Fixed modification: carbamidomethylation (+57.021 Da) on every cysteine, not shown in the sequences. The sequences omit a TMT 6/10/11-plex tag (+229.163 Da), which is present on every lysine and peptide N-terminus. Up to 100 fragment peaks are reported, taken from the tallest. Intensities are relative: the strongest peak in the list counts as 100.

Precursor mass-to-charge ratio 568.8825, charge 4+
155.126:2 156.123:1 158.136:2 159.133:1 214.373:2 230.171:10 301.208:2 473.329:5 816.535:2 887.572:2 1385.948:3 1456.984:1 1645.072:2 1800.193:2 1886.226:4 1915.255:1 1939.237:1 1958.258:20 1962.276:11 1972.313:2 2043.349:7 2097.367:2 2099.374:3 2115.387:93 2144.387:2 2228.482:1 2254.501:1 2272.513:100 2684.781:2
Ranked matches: {"AASKAPTKKPK": "90%"}
PTMs: only the fixed ones | Elemental formula: C90[13C]20H191N20[15N]5O24 | Explained intensity: 45% | Bonds covered: 4 of 10 | Protein: Histone H1.0 (H1-0, P07305) | Protein positions: 129-139 | Organism: Homo sapiens | Precursor neutral mass: 2271.501 Da | Order not fixed by the main ion series: A2-K4, P6-K9, P10-K11
Ion assignments: {"y2": 473.329, "y6": 1385.948, "y7": 1456.984, "y10": 1972.313, "b1": 301.208, "b4": 816.535, "b5": 887.572, "b9": 1800.193, "precursor": 2272.513, "cleaved tag": 230.171}

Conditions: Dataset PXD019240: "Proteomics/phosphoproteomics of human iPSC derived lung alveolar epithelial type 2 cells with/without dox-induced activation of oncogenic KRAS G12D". Sample species: Homo sapiens. Conditions of this sample: strain: iPSC line with NKX2-1 GFP and SFTPC tdTomato reporters; material: iPSC-derived alveolar epithelial type 2 cells; genotype: doxycycline-inducible KRAS G12D in AAVS1; extract: phosphopeptide enrichment; tmt mix: doxycycline vs vehicle. Protease: trypsin. Acquired on Q Exactive HF-X. These are deconvoluted peaks, so an ion of higher charge, the precursor included, can appear at its 1+ m/z.